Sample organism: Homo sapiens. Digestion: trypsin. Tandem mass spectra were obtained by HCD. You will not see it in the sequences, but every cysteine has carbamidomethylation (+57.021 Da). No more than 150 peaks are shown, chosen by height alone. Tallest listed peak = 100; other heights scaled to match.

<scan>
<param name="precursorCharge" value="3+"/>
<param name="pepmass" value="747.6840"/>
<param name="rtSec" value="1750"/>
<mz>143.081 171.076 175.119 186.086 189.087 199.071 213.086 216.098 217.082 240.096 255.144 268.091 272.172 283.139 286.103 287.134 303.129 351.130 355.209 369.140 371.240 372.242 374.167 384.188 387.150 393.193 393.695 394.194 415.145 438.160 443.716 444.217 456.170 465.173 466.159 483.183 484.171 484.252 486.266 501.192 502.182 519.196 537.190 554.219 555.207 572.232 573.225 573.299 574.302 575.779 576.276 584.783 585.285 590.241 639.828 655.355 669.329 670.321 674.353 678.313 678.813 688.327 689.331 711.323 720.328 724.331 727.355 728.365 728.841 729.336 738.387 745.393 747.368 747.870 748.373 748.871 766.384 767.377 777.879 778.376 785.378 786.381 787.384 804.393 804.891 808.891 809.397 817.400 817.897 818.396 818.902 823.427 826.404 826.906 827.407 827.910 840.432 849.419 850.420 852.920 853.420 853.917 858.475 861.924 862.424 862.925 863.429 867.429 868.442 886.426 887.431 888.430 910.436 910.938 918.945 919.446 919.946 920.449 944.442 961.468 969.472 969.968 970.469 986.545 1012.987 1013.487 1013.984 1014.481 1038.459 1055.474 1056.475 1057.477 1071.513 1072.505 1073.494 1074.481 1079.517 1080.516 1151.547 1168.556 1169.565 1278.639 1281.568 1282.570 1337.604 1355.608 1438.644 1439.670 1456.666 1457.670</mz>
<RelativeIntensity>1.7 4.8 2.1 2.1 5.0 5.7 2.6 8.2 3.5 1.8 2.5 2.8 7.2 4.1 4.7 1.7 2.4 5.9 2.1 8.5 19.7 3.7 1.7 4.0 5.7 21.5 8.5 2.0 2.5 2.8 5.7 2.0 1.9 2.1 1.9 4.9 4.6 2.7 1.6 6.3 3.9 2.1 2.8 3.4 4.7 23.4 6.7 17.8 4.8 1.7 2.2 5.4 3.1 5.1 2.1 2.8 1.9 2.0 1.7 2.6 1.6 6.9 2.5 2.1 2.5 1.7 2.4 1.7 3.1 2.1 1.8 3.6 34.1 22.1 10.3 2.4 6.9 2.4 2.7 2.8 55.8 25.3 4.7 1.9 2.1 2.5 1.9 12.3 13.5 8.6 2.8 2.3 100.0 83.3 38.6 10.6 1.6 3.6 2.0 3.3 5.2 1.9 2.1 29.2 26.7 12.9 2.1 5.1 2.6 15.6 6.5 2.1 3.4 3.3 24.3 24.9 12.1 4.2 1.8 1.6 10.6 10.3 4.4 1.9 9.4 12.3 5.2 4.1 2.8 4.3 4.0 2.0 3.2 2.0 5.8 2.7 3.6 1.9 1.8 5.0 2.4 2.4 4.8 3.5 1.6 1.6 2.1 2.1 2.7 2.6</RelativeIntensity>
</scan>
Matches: {"ESSTNAPTREPGQTPDSDVPR": "99%"}
Modified residues: none | Elemental formula: C90H145N29O38 | Calculated mass: 2240.0305 Da | Error: -0.2 ppm | Explained intensity: 80% | Bond coverage: 18 of 20 | Protein match: Centrosomal protein kizuna (KIZ, Q2M2Z5) | Location: 442-462 | Species: Homo sapiens | Measured neutral mass: 2240.030 Da | Stretches of unproven order: E1-S2, G12-Q13
Identified fragments: 175.119 y1 +R | 272.172 y2 +P | 371.240 y3 +V | 486.266 y4 +D | 573.299 y5 +S | 688.327 y6 +D | 785.378 y7 +P | 393.193 y7^2+ | 886.426 y8 +T | 443.716 y8^2+ | 1071.513 y10 +GQ | 1168.556 y11 +P | 584.783 y11^2+ | 727.355 y13^2+ +RE | 777.879 y14^2+ +T | 826.404 y15^2+ +P | 861.924 y16^2+ +A | 918.945 y17^2+ +N | 969.472 y18^2+ +T | 1012.987 y19^2+ +S | 217.082 b2 +ES | 590.241 b6 | 944.442 b9 +PTR | 1073.494 b10 +E | 1355.608 b13 +PGQ | 678.313 b13^2+ | 1456.666 b14 +T | 728.841 b14^2+ | 255.144 y2-17 | 670.321 y6-18 | 384.188 y7-18^2+ | 575.779 y11-18^2+ | 817.400 y15-18^2+ | 817.897 y15-17^2+ | 852.920 y16-18^2+ | 910.436 y17-17^2+ | 199.071 b2-18 | 286.103 b3-18 | 387.150 b4-18 | 501.192 b5-18 | 502.182 b5-17 | 572.232 b6-18 | 1055.474 b10-18 | 1337.604 b13-18 | 1438.644 b14-18 | 720.328 b14-17^2+ | 189.087 a2 | 186.086 int. NA | 213.086 int. PD | 216.098 int. TN | 283.139 int. NAP | 287.134 int. TNA | 303.129 int. STN | 355.209 int. PTR | 374.167 int. STNA | 415.145 int. PDSD | 484.252 int. PTRE | 372.242 y3 iso1 | 393.695 y7^2+ iso1 | 394.194 y7^2+ iso2 | 444.217 y8^2+ iso1 | 574.302 y5 iso1 | 576.276 y11-18^2+ iso1 | 585.285 y11^2+ iso1 | 678.813 b13^2+ iso1 | 689.331 y6 iso1 | 778.376 y14^2+ iso1 | 786.381 y7 iso1 | 787.384 y7 iso2 | 818.396 y15-17^2+ iso1 | 818.902 y15-17^2+ iso2 | 826.906 y15^2+ iso1 | 827.407 y15^2+ iso2 | 827.910 y15^2+ iso3 | 853.420 y16-18^2+ iso1 | 853.917 y16-18^2+ iso2 | 862.424 y16^2+ iso1 | 862.925 y16^2+ iso2 | 863.429 y16^2+ iso3 | 887.431 y8 iso1 | 888.430 y8 iso2 | 910.938 y17-17^2+ iso1 | 919.446 y17^2+ iso1 | 919.946 y17^2+ iso2 | 920.449 y17^2+ iso3 | 969.968 y18^2+ iso1 | 970.469 y18^2+ iso2 | 1013.487 y19^2+ iso1 | 1013.984 y19^2+ iso2 | 1014.481 y19^2+ iso3 | 1056.475 b10-18 iso1 | 1057.477 b10-18 iso2 | 1169.565 y11 iso1 | 1457.670 b14 iso1